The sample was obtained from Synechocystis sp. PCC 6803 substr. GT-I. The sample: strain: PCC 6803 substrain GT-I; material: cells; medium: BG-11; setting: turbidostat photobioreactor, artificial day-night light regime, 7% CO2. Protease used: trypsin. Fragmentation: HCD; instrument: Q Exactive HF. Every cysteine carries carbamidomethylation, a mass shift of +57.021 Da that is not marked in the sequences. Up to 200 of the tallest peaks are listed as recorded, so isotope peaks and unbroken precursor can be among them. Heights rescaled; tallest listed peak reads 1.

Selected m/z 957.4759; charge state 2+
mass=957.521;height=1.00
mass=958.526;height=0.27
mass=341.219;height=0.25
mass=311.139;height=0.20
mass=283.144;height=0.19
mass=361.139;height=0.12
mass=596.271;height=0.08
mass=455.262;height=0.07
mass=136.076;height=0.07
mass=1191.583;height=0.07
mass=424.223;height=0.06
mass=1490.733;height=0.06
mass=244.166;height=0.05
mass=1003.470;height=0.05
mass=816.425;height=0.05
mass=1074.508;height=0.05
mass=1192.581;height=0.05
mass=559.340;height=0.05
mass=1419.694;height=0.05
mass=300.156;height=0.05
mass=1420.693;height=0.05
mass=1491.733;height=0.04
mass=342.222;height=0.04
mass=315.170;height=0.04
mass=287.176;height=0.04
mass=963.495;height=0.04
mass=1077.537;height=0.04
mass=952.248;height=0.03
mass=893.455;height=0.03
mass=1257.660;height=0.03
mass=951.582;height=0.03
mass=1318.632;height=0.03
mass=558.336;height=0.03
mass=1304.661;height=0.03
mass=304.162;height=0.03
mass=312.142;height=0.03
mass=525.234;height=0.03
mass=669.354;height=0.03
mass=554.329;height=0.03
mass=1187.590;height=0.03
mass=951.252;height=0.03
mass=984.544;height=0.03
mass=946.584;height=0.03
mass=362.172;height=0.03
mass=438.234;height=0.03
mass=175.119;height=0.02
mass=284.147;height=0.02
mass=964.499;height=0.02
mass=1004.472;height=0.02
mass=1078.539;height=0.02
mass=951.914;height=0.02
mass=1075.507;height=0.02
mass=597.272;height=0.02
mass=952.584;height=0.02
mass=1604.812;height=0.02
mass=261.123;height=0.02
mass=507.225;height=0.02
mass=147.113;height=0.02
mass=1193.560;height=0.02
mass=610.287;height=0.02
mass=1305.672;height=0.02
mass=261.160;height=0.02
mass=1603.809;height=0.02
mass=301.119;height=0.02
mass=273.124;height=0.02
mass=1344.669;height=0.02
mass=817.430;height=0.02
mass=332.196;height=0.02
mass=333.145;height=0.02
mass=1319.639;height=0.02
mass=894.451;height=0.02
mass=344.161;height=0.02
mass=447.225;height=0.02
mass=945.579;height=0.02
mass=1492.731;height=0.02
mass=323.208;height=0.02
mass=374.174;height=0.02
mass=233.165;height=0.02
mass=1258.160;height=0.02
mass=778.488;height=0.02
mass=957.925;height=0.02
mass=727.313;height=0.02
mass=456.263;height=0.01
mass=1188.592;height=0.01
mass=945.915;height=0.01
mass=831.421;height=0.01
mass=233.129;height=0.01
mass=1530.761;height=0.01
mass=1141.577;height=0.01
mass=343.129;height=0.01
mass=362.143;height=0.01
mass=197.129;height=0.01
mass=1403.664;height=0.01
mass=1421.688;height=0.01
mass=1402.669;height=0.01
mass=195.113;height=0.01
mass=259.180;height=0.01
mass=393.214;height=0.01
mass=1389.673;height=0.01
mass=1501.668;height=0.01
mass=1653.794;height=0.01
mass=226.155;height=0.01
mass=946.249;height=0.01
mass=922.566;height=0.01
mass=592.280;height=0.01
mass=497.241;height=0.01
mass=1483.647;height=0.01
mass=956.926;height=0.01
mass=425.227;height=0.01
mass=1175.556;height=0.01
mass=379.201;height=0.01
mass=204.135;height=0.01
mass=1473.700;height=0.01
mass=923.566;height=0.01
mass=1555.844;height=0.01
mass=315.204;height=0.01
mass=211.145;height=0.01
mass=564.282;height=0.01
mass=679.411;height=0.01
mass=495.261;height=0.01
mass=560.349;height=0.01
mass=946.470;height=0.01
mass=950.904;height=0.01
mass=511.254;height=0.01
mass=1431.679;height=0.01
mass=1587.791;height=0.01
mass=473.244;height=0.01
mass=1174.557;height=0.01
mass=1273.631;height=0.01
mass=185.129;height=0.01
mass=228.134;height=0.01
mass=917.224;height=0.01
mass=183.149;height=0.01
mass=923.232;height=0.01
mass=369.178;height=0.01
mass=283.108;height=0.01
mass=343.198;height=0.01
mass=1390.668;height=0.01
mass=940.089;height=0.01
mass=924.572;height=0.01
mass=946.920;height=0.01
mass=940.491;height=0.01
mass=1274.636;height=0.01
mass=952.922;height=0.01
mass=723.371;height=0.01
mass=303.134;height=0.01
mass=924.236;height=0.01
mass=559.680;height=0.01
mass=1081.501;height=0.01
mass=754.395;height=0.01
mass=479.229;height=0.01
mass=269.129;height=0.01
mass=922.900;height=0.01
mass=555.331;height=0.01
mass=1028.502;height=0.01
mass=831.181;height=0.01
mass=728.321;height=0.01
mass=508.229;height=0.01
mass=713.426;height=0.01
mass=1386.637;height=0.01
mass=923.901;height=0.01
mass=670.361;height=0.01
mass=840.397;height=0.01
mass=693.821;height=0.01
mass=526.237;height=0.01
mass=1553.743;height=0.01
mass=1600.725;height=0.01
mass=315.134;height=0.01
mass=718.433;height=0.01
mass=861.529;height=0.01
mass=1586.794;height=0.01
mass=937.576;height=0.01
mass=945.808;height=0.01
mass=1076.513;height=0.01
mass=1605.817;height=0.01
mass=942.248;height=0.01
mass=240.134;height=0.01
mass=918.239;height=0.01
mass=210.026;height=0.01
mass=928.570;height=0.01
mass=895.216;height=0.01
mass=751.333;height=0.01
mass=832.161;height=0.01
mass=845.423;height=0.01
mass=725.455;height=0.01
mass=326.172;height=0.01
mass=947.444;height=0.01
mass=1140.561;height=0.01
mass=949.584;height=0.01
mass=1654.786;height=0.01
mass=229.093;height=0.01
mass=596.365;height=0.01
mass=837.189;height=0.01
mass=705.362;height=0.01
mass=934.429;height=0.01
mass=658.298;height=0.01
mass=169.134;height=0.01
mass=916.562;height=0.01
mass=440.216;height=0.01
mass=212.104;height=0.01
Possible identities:
* YFLADLNNFFDVNPPK 0.99
Mods: none; Source protein: Sll1528 protein (sll1528, P74358); Protein's organism: Synechocystis sp.; Neutral mass: 1912.937 Da
Annotation:
ion	m/z
y1	147.11
y2	244.17
y3	341.22
y4	455.26
y5	554.33
y6	669.35
y7	816.43
y8	963.50
y9	1077.54
y10	1191.58
y11	1304.66
y12	1419.69
y13	1490.73
y14	1603.81
b2	311.14
b3	424.22
b4	495.26
b5	610.29
b6	723.37
y2-H2O	226.16
y3-H2O	323.21
y4-NH3	438.23
y8-NH3	946.47
y8-H2O 2+	473.24
y10-NH3	1174.56
y12-NH3	1402.67
y13-NH3	1473.70
y14-NH3	1586.79
b5-H2O	592.28
b6-H2O	705.36
b8-NH3	934.43
b9-NH3	1081.50
a2	283.14
internal LA	185.13
internal PP	195.11
internal NP	212.10
internal LN	228.13
internal NN	229.09
internal FL-CO	233.17
internal FL	261.16
internal LAD	300.16
internal FLA	332.20
internal FDV	362.17
internal FLAD	447.23
immonium Y	136.08
a2 13C	284.15
b2 13C	312.14
y3 13C	342.22
b3 13C	425.23
y4 13C	456.26
y5 13C	555.33
y6 13C	670.36
y7 13C	817.43
y8 13C	964.50
y9 13C	1078.54
y10 13C	1192.58
y11 13C	1305.67
y12-NH3 13C	1403.66
y12 13C	1420.69
y12 13C2	1421.69
y13 13C	1491.73
y13 13C2	1492.73
y14-NH3 13C	1587.79
y14 13C	1604.81
y14 13C2	1605.82